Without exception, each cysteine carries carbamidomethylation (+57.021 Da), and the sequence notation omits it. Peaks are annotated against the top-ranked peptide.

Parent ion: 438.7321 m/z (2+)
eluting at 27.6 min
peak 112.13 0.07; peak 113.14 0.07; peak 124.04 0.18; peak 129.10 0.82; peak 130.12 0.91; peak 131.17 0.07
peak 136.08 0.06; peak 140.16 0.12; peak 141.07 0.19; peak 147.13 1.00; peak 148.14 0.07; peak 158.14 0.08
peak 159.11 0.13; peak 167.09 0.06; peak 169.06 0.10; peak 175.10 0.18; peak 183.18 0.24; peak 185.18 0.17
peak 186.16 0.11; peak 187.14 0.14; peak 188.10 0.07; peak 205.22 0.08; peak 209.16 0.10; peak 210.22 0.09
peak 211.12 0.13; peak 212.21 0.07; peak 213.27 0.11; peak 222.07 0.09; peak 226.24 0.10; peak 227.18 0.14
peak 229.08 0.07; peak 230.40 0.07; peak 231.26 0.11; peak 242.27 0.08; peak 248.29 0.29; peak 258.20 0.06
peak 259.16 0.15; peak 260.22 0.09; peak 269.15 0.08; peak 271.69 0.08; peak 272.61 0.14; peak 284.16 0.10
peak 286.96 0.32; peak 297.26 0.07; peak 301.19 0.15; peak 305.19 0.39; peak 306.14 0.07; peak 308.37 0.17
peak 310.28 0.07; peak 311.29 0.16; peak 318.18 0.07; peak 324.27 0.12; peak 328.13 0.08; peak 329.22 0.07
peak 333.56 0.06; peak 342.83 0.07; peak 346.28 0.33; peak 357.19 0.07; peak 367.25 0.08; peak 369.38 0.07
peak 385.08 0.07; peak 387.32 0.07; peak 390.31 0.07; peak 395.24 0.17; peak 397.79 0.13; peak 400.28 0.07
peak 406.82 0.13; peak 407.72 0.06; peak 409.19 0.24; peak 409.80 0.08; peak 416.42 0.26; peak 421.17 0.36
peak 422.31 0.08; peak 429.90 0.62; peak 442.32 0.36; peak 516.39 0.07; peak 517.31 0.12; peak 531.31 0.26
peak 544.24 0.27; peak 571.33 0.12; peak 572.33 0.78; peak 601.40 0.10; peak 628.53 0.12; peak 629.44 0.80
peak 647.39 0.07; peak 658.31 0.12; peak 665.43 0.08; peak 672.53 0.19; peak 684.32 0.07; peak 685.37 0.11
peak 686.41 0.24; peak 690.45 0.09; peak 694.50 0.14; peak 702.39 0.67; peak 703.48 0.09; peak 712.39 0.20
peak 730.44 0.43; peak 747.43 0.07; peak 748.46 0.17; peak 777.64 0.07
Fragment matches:
- 129.10: y1-H2O
- 130.12: y1-NH3
- 136.08: imm(Y)
- 147.13: y1
- 183.18: b1
- 248.29: y2
- 286.96: b4++
- 305.19: y3
- 318.18: a2
- 328.13: b2-H2O
- 346.28: b2
- 429.90: precursor-H2O++
- 531.31: y5
- 572.33: b4
- 629.44: b5
- 694.50: y6
- 712.39: b6-H2O
- 730.44: b6
Match: [Delta:H(2)C(2)]-RYPEGTK
Estimated confidence: 0.85
Mods: an acetaldehyde adduct on the N-terminus; Calculated mass: 875.4501 Da; Backbone bonds with an ion: 5 of 6; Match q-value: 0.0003; Measured neutral mass: 875.450 Da; Stretches of unproven order: P3-E4

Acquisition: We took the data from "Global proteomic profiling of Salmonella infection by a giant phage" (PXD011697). In terms of species, the sample is from Salmonella phage SPN3US. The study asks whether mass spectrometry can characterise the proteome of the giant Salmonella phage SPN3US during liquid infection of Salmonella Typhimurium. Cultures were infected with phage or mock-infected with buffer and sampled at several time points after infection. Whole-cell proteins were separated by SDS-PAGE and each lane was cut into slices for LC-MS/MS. Experimental condition: material: cells; medium: M9CA medium with glucose. Peptides were generated by digestion with trypsin. Recorded on Orbitrap Fusion Lumos. Fragment m/z values are accurate only to about 0.5.